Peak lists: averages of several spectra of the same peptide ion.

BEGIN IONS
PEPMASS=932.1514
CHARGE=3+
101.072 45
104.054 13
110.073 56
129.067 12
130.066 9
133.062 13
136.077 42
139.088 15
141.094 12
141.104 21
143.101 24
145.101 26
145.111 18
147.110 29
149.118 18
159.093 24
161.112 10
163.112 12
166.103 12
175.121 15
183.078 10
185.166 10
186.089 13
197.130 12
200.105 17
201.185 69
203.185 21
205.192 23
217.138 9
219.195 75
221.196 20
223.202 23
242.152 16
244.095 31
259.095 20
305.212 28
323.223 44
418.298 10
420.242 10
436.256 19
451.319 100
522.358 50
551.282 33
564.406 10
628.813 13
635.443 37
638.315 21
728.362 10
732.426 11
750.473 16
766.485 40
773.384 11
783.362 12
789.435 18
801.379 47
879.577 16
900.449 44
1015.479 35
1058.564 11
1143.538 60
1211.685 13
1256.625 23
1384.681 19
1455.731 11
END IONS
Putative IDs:
1. [iTRAQ8plex]-MDSYVDQLQAQGGSMIMLAK[iTRAQ8plex] (99%)
PTMs: an iTRAQ 8-plex tag on the N-terminus and an iTRAQ 8-plex tag on K20 | Monoisotopic mass: 2793.4325 Da | Bonds covered: 16 of 19 | Protein's organism: Escherichia coli | Order not shown by the fragments: G12-M15
Peak labels:
mz,ion
101.072,imm(Q)
104.054,imm(M)
136.077,imm(Y)
186.089,int(QG)
200.105,int(QA)
242.152,int(QL)
244.095,int(DQ)
305.212,tag ion
436.256,b1
451.319,y1
522.358,y2
551.282,b2
635.443,y3
638.315,b3
766.485,y4
773.384,a4
783.362,b4-18
801.379,b4
879.577,y5
900.449,b5
1015.479,b6
1143.538,b7
1211.685,y9
1256.625,b8
1384.681,b9
1455.731,b10

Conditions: In terms of species, the sample is from Escherichia coli. Method used for fragmentation: HCD.